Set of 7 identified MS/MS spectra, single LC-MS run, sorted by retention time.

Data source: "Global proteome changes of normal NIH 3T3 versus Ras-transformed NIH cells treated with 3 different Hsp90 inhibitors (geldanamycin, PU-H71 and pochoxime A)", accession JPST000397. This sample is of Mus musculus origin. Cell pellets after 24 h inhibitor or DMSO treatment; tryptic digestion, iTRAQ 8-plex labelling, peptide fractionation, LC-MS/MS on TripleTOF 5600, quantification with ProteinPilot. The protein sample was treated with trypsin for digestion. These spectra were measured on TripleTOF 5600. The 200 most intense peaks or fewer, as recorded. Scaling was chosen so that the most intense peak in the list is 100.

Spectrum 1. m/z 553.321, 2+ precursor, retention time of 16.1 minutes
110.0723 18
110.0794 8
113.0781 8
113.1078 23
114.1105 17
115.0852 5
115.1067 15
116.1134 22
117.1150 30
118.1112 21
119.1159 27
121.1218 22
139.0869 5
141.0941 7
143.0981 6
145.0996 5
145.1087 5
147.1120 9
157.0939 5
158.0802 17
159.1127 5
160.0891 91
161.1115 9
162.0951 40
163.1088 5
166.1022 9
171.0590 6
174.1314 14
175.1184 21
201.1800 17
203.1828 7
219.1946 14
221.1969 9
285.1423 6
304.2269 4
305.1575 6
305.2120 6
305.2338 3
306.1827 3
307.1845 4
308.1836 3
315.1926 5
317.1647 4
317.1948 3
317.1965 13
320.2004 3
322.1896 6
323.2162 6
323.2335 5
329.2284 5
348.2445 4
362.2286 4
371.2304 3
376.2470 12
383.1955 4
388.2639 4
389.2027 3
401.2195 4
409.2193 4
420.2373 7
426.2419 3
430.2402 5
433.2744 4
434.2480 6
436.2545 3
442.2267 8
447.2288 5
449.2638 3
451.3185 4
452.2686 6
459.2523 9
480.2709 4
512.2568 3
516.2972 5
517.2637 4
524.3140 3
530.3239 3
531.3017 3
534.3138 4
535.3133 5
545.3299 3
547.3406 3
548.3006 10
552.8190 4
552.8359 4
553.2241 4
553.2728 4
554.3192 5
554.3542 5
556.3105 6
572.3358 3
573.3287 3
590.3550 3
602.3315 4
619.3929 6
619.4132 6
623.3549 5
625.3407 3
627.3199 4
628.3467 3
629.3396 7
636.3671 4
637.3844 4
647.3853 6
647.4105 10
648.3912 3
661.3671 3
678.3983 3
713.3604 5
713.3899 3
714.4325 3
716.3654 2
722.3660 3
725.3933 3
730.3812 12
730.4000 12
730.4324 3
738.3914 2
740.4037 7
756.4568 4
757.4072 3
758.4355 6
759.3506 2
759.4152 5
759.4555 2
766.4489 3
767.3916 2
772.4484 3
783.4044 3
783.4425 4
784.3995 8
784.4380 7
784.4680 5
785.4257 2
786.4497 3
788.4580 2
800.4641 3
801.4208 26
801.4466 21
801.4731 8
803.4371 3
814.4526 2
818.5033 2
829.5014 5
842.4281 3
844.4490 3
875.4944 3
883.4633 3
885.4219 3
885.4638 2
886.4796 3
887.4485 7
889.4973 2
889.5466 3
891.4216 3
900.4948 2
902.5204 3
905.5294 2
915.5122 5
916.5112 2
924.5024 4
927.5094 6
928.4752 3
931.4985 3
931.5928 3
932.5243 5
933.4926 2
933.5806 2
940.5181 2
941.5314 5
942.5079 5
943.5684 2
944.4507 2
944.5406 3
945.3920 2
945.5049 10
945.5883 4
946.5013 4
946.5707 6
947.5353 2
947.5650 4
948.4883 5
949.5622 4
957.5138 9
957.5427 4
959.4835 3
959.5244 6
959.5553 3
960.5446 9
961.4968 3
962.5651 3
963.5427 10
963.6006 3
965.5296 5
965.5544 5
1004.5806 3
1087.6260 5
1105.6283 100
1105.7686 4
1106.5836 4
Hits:
1) [iTRAQ8plex]-ATGLHFR | 90%
Formula: C43[13C]7H80N15[15N]O12
Calculated mass: 1104.6347 Da
Peak identities: 110.0723 [imm. H], 113.1078 [tag reporter], 114.1105 [tag reporter], 115.1067 [tag reporter], 116.1134 [tag reporter], 117.1150 [tag reporter], 118.1112 [tag reporter], 119.1159 [tag reporter], 121.1218 [tag reporter], 175.1184 [y1], 305.1575 [y2-NH3], 305.2120 [cleaved tag], 322.1896 [y2], 376.2470 [b1], 442.2267 [y3-NH3], 459.2523 [y3], 534.3138 [b3], 554.3192 [y4-H2O], 572.3358 [y4], 619.4132 [a4], 629.3396 [y5], 647.4105 [b4], 713.3604 [y6-NH3], 730.4000 [y6], 766.4489 [b5-H2O], 784.4680 [b5]

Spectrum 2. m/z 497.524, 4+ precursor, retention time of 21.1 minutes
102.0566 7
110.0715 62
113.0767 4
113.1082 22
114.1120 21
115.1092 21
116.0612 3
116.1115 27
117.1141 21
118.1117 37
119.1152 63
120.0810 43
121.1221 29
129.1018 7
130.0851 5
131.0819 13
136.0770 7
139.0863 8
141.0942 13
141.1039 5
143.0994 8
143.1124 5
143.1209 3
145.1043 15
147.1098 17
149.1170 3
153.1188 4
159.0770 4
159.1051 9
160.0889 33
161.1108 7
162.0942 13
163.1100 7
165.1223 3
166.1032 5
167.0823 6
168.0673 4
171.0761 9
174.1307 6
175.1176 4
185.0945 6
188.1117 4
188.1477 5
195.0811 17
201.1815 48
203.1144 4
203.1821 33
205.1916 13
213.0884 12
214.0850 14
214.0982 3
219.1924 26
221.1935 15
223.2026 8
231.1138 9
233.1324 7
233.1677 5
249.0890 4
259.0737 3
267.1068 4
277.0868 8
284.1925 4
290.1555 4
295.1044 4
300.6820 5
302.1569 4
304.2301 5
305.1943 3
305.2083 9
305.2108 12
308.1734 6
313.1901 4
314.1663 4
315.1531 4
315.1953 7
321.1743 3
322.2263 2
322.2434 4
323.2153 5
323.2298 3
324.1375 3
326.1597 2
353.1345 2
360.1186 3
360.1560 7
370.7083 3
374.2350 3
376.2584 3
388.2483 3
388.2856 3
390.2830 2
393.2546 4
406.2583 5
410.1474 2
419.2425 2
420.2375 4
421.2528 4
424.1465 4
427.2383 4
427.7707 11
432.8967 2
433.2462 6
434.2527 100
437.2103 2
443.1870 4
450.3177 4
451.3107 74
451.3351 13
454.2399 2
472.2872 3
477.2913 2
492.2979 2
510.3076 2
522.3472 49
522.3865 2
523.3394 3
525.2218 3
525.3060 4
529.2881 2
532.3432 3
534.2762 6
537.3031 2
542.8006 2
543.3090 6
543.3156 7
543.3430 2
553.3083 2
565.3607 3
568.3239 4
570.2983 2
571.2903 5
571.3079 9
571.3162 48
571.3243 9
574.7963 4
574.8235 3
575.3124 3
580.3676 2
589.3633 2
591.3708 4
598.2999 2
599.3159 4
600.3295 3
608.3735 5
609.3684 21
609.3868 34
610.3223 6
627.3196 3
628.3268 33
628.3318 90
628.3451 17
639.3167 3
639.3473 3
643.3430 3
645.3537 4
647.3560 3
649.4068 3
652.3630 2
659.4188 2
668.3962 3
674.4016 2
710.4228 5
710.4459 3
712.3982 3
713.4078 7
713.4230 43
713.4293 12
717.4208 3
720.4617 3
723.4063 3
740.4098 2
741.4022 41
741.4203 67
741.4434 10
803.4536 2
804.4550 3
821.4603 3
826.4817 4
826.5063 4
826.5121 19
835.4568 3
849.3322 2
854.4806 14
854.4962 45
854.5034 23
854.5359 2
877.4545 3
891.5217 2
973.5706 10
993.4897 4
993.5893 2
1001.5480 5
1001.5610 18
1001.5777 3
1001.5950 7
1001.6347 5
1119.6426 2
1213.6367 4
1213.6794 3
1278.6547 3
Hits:
1) [iTRAQ8plex]-EHGLIFM[Oxidation]ETSAK[iTRAQ8plex] | 99%
Formula: C74[13C]14H143N21[15N]2O26S
Calculated mass: 1986.0706 Da
Peak identities: 110.0715 [imm. H], 113.1082 [tag reporter], 114.1120 [tag reporter], 115.1092 [tag reporter], 116.1115 [tag reporter], 117.1141 [tag reporter], 118.1117 [tag reporter], 119.1152 [tag reporter], 121.1221 [tag reporter], 284.1925 [internal GLI], 305.1943 [y3²⁺], 305.2108 [cleaved tag], 406.2583 [a1], 420.2375 [y5²⁺], 421.2528 [internal HGLI], 424.1465 [internal FM[Oxidation]E], 434.2527 [b1], 451.3107 [y1], 522.3472 [y2], 543.3156 [a2], 553.3083 [b2-H2O], 571.3162 [b2], 574.7963 [b7²⁺], 591.3708 [y3-H2O], 600.3295 [a3], 609.3868 [y3], 610.3223 [b3-H2O], 628.3318 [b3], 639.3167 [b8²⁺], 710.4228 [y4], 713.4230 [a4], 723.4063 [b4-H2O], 741.4203 [b4], 821.4603 [y5-H2O], 826.5063 [a5], 854.5034 [b5], 973.5706 [a6], 1001.5610 [b6], 1213.6367 [b8-CH4SO]

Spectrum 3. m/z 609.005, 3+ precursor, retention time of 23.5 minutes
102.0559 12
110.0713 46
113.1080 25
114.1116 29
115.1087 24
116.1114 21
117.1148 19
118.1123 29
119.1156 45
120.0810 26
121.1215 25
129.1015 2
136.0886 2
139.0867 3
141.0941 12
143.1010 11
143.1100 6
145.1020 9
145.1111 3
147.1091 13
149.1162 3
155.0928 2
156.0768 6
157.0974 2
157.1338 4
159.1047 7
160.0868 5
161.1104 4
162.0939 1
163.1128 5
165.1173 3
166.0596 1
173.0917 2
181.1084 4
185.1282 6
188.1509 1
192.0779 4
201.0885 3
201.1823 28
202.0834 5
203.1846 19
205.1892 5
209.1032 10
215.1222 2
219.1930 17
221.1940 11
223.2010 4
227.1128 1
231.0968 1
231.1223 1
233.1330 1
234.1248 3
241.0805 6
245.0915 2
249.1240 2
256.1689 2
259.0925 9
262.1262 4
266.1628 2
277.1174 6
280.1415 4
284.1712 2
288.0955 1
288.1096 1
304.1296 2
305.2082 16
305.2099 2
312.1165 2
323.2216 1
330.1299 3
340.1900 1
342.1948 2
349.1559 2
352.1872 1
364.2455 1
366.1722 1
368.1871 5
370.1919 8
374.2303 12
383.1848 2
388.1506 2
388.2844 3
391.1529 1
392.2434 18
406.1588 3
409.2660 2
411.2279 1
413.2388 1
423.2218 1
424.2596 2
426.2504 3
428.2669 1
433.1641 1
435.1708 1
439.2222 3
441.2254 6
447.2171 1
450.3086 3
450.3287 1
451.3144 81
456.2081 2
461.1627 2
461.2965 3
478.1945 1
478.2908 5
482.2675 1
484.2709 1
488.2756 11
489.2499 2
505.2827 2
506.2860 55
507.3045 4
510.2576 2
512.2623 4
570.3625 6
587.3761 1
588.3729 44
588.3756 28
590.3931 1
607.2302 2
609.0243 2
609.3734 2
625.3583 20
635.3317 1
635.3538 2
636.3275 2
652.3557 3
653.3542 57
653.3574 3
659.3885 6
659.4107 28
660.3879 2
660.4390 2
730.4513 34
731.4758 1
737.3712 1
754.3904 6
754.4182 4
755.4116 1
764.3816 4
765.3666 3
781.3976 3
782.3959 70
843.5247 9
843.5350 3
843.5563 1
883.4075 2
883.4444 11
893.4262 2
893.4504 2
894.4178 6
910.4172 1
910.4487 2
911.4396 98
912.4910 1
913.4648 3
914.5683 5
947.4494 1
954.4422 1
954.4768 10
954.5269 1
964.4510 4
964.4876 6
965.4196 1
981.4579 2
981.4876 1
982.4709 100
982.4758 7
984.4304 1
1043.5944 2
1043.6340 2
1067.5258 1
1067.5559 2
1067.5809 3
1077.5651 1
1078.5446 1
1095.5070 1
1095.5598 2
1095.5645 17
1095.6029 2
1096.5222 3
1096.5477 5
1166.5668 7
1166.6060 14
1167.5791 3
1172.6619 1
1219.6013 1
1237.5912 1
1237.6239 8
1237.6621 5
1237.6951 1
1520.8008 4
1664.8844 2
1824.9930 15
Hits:
1) [iTRAQ8plex]-SNFEEALAAHK[iTRAQ8plex] | 99%
Formula: C67[13C]14H129N21[15N]2O24
Calculated mass: 1823.9991 Da
From protein: Protein disulfide-isomerase (P4hb, P09103)
Peak identities: 102.0559 [imm. E], 110.0713 [imm. H], 113.1080 [tag reporter], 114.1116 [tag reporter], 115.1087 [tag reporter], 116.1114 [tag reporter], 117.1148 [tag reporter], 118.1123 [tag reporter], 119.1156 [tag reporter], 121.1215 [tag reporter], 157.1338 [internal AL-CO], 173.0917 [internal EA-CO], 181.1084 [internal AH-CO], 185.1282 [internal AL], 201.0885 [internal EA], 209.1032 [internal AH], 231.0968 [internal EE-CO], 241.0805 [internal EE-H2O], 249.1240 [internal FE-CO], 259.0925 [internal EE], 277.1174 [internal FE], 280.1415 [internal AAH], 305.2099 [cleaved tag], 312.1165 [internal EEA-H2O], 330.1299 [internal EEA], 364.2455 [a1], 388.1506 [internal FEE-H2O], 392.2434 [b1], 406.1588 [internal FEE], 451.3144 [y1], 478.2908 [a2], 488.2756 [b2-H2O], 506.2860 [b2], 570.3625 [y2-H2O], 588.3756 [y2], 625.3583 [a3], 636.3275 [b3-NH3], 653.3542 [b3], 659.4107 [y3], 730.4513 [y4], 764.3816 [b4-H2O], 765.3666 [b4-NH3], 782.3959 [b4], 843.5350 [y5], 883.4444 [a5], 893.4262 [b5-H2O], 894.4178 [b5-NH3], 911.4396 [b5], 914.5683 [y6], 954.4768 [a6], 982.4758 [b6], 1078.5446 [b7-NH3], 1095.5645 [b7], 1166.6060 [b8], 1172.6619 [y8], 1237.6239 [b9], 1824.9930 [parent]

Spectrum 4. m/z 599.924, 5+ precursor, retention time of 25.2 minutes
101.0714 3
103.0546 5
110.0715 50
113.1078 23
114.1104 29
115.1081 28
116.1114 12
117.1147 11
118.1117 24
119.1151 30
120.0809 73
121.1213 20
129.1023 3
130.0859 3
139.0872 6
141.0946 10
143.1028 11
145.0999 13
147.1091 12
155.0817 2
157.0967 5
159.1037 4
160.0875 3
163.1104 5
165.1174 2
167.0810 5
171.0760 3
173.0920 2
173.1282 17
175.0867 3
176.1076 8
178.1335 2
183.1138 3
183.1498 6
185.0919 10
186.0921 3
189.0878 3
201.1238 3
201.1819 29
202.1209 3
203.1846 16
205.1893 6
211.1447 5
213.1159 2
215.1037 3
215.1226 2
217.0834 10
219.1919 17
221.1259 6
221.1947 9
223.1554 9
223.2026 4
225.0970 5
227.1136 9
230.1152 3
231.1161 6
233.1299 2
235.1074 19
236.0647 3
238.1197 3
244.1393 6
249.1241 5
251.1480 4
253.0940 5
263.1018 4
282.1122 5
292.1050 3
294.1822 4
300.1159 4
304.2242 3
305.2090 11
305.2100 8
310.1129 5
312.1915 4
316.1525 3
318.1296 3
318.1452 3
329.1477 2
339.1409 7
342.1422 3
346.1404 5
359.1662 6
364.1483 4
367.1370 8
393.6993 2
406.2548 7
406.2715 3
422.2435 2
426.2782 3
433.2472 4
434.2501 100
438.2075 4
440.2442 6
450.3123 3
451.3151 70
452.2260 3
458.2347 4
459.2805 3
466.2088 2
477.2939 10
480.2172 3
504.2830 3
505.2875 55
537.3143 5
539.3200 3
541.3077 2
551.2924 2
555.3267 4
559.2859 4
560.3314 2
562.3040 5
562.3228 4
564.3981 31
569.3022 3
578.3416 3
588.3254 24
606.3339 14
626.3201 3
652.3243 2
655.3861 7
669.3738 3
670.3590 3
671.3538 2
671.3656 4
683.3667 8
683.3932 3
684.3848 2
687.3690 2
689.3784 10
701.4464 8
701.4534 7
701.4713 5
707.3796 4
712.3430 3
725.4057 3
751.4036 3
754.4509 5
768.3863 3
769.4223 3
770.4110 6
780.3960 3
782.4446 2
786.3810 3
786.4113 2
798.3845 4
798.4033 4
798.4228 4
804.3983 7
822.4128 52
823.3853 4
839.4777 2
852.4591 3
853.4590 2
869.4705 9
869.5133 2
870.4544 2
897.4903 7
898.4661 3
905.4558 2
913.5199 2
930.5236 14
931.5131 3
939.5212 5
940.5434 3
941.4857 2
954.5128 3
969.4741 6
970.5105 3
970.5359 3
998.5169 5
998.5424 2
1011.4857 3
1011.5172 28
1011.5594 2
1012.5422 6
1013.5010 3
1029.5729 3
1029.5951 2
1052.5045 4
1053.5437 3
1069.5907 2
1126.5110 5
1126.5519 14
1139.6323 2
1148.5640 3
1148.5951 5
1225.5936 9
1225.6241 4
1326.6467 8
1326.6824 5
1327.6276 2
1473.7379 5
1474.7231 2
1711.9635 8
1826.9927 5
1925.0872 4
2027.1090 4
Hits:
1) [iTRAQ8plex]-EATTDFTVDSRPLTQVGGDHIK[iTRAQ8plex] | 99%
Formula: C116[13C]14H211N35[15N]2O43
Calculated mass: 2994.5872 Da
From protein: Filamin-B (Flnb, Q80X90)
Peak identities: 101.0714 [imm. Q], 110.0715 [imm. H], 113.1078 [tag reporter], 114.1104 [tag reporter], 115.1081 [tag reporter], 116.1114 [tag reporter], 117.1147 [tag reporter], 118.1117 [tag reporter], 119.1151 [tag reporter], 121.1213 [tag reporter], 129.1023 [internal VG-CO], 155.0817 [internal AT-H2O], 157.0967 [internal VG], 173.0920 [internal AT], 173.1282 [internal TV-CO], 201.1238 [internal TV], 223.1554 [internal HI-CO], 235.1074 [internal DF-CO], 244.1393 [internal SR], 251.1480 [internal HI], 263.1018 [internal DF], 300.1159 [internal TTD-H2O], 305.2100 [cleaved tag], 310.1129 [internal GDH], 312.1915 [internal PLT], 318.1296 [internal TTD], 359.1662 [internal DSR], 364.1483 [internal TDF], 406.2548 [a1], 434.2501 [b1], 440.2442 [internal PLTQ], 451.3151 [y1], 458.2347 [internal VDSR], 477.2939 [a2], 505.2875 [b2], 564.3981 [y2], 578.3416 [a3], 588.3254 [b3-H2O], 606.3339 [b3], 689.3784 [b4-H2O], 701.4534 [y3], 707.3796 [b4], 804.3983 [b5-H2O], 822.4128 [b5], 930.5236 [y6], 941.4857 [a6], 954.5128 [y15-H2O²⁺], 969.4741 [b6], 1029.5951 [y7], 1052.5045 [b7-H2O], 1139.6323 [y8-H2O], 1711.9635 [y13], 1826.9927 [y14], 2027.1090 [y16]

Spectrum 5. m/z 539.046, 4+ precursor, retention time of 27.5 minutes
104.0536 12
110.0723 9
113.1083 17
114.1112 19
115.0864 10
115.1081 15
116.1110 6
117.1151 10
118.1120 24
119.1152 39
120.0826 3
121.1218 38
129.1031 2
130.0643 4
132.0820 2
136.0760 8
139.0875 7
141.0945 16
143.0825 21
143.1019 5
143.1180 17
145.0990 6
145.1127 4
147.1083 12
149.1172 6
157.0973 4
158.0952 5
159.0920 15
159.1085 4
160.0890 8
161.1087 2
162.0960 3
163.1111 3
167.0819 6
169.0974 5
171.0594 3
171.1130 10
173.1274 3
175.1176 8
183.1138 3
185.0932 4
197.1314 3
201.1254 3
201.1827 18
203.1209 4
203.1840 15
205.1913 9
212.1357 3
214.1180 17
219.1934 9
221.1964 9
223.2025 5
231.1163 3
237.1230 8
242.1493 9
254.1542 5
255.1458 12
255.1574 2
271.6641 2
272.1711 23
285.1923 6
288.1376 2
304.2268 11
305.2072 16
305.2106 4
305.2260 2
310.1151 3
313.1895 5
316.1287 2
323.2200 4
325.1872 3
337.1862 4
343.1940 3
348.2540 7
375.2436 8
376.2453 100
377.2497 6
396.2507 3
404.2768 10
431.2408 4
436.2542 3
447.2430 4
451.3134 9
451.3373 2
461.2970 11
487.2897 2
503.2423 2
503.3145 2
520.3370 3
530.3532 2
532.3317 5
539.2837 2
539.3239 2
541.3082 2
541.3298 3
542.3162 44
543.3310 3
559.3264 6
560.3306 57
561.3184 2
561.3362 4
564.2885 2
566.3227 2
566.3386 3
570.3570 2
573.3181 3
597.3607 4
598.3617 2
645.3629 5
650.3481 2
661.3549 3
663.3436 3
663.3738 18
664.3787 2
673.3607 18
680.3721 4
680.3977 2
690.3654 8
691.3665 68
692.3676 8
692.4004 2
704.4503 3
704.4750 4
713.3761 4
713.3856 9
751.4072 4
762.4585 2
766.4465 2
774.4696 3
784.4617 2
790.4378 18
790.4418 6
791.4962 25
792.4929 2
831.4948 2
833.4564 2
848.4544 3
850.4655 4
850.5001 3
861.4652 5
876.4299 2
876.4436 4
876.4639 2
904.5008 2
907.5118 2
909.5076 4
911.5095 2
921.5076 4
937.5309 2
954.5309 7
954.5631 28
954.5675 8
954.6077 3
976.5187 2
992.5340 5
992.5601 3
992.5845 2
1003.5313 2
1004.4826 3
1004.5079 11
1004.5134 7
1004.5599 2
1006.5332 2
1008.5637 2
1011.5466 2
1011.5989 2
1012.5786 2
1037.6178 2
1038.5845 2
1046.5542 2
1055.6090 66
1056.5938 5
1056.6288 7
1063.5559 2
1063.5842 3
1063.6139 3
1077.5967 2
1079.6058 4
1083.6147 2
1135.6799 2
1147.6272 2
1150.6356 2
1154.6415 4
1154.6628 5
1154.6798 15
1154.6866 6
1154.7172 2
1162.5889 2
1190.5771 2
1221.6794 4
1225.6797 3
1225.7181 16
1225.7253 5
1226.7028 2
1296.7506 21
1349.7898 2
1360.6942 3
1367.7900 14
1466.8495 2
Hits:
1) [iTRAQ8plex]-VGHDYQWIGLNDK[iTRAQ8plex] | 90%
Formula: C84[13C]14H149N25[15N]2O27
Calculated mass: 2152.1527 Da
From protein: Versican core protein (Vcan, Q62059)
Peak identities: 110.0723 [imm. H], 113.1083 [tag reporter], 114.1112 [tag reporter], 115.1081 [tag reporter], 116.1110 [tag reporter], 117.1151 [tag reporter], 118.1120 [tag reporter], 119.1152 [tag reporter], 121.1218 [tag reporter], 136.0760 [imm. Y], 159.0920 [imm. W], 305.2106 [cleaved tag], 404.2768 [b1], 451.3134 [y1], 461.2970 [b2], 566.3227 [y7-H2O²⁺], 566.3386 [y2], 570.3570 [a3], 663.3436 [y3-NH3], 680.3721 [y3], 713.3856 [b4], 833.4564 [y5-NH3], 848.4544 [a5], 850.5001 [y5], 876.4436 [b5], 1004.5079 [b6], 1162.5889 [a7], 1190.5771 [b7], 1360.6942 [b9]

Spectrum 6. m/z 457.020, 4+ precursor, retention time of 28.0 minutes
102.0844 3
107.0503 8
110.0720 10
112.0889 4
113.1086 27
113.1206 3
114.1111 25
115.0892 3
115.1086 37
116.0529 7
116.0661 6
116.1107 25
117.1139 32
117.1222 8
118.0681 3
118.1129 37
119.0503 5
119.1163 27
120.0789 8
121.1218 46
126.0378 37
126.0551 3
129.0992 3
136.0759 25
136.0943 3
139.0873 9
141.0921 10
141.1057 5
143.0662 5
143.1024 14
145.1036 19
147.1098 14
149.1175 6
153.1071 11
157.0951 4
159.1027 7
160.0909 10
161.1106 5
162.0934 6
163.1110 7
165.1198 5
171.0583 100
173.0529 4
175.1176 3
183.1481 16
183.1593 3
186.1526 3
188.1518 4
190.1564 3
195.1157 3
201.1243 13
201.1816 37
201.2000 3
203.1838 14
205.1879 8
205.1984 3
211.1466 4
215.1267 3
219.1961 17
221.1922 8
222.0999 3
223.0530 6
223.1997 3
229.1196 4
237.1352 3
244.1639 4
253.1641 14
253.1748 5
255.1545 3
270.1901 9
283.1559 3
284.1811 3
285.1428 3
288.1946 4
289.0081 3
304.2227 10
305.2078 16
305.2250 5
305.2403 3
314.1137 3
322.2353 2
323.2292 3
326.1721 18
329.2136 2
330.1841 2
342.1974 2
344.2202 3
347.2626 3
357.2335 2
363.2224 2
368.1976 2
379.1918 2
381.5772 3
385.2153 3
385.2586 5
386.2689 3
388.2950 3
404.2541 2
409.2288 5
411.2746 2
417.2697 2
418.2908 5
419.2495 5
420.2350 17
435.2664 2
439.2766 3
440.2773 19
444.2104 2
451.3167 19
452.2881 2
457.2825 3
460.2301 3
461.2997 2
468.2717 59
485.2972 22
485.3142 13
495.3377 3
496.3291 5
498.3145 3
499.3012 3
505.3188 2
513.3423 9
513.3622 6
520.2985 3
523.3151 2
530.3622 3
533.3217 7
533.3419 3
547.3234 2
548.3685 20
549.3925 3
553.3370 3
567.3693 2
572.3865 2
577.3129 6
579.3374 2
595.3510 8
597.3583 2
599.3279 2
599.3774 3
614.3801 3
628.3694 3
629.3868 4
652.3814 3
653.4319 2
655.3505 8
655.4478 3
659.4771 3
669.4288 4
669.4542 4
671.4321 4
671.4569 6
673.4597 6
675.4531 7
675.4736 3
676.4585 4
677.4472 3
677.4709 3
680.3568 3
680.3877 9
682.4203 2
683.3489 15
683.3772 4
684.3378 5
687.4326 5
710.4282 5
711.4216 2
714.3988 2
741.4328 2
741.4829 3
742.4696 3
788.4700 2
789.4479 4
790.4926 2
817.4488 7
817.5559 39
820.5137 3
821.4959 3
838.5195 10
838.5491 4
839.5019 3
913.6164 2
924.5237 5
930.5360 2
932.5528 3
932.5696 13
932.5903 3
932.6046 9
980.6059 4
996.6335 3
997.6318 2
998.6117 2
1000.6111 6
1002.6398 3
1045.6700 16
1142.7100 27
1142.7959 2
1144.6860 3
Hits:
1) [iTRAQ8plex]-DLFHIPPSYK[iTRAQ8plex] | 90%
Formula: C73[13C]14H133N19[15N]2O21
Calculated mass: 1824.0395 Da
From protein: Apoptosis inhibitor 5 (Api5, O35841)
Peak identities: 110.0720 [imm. H], 113.1086 [tag reporter], 113.1206 [tag reporter], 114.1111 [tag reporter], 115.1086 [tag reporter], 116.1107 [tag reporter], 117.1139 [tag reporter], 117.1222 [tag reporter], 118.1129 [tag reporter], 119.1163 [tag reporter], 121.1218 [tag reporter], 136.0759 [imm. Y], 409.2288 [b4²⁺], 420.2350 [b1], 451.3167 [y1], 533.3217 [b2], 597.3583 [y2-NH3], 614.3801 [y2], 680.3877 [b3], 789.4479 [a4], 817.4488 [b4], 930.5360 [b5]

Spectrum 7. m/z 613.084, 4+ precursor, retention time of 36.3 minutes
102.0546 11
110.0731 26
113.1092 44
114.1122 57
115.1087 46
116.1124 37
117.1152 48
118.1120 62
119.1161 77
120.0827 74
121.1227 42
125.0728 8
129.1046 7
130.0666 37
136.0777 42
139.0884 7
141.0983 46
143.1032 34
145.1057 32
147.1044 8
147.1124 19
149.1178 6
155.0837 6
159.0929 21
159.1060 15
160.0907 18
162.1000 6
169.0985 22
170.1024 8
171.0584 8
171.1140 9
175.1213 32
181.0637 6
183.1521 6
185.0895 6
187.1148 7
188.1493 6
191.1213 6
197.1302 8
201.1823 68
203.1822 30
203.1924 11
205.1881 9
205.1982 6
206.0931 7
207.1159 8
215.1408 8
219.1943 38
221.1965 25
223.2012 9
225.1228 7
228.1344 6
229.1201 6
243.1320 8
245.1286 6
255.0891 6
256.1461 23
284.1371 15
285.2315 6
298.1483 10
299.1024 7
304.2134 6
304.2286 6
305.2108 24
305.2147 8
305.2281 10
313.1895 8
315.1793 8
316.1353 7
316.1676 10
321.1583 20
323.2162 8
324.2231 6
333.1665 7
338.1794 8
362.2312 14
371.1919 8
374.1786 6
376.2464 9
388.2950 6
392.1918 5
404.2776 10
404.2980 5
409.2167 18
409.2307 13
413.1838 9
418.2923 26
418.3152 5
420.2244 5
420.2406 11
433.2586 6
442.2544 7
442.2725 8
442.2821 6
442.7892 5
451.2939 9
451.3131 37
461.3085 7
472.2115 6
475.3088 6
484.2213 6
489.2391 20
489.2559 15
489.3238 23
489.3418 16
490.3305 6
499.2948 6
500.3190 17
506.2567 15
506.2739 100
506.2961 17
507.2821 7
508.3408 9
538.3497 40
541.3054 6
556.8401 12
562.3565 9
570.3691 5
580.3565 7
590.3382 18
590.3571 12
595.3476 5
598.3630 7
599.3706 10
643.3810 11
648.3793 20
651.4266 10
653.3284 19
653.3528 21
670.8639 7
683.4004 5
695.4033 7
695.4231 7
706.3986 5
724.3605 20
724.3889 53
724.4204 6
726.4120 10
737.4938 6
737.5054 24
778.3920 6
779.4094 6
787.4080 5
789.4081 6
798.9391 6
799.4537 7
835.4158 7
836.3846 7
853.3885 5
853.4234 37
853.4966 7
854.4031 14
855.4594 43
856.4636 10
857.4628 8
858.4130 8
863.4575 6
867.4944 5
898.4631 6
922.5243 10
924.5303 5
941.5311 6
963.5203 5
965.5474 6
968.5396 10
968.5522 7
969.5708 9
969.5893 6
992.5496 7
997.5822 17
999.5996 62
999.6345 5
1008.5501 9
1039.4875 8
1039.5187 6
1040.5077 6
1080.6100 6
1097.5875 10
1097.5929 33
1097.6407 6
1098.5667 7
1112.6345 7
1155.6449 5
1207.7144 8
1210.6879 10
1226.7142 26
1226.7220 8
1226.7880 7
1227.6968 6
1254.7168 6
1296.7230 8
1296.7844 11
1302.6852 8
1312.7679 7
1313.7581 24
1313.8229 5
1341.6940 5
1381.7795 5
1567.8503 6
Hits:
1) [iTRAQ8plex]-K[iTRAQ8plex]FDLNSPWEAFPAYR | 99%
Formula: C102[13C]14H169N27[15N]2O29
Calculated mass: 2448.3051 Da
From protein: NADH dehydrogenase [ubiquinone] iron-sulfur protein 3, mitochondrial (Ndufs3, Q9DCT2)
Peak identities: 102.0546 [imm. E], 113.1092 [tag reporter], 114.1122 [tag reporter], 115.1087 [tag reporter], 116.1124 [tag reporter], 117.1152 [tag reporter], 118.1120 [tag reporter], 119.1161 [tag reporter], 121.1227 [tag reporter], 136.0777 [imm. Y], 159.0929 [imm. W], 175.1213 [y1], 245.1286 [y4-NH3²⁺], 305.2108 [cleaved tag], 321.1583 [y2-NH3], 338.1794 [y2], 392.1918 [y3-NH3], 409.2167 [y3], 442.7892 [b2²⁺], 489.2391 [y4-NH3], 506.2739 [y4], 507.2821 [y4 13C], 556.8401 [b4²⁺], 648.3793 [b6-H2O²⁺], 653.3284 [y5], 724.3605 [y6], 737.5054 [b1], 798.9391 [b8²⁺], 835.4158 [y7-H2O], 836.3846 [y7-NH3], 853.4234 [y7], 863.4575 [b9²⁺], 963.5203 [b11-H2O²⁺], 999.5996 [b3], 1039.4875 [y8], 1226.7220 [b5], 1296.7230 [b6-NH3], 1313.7581 [b6]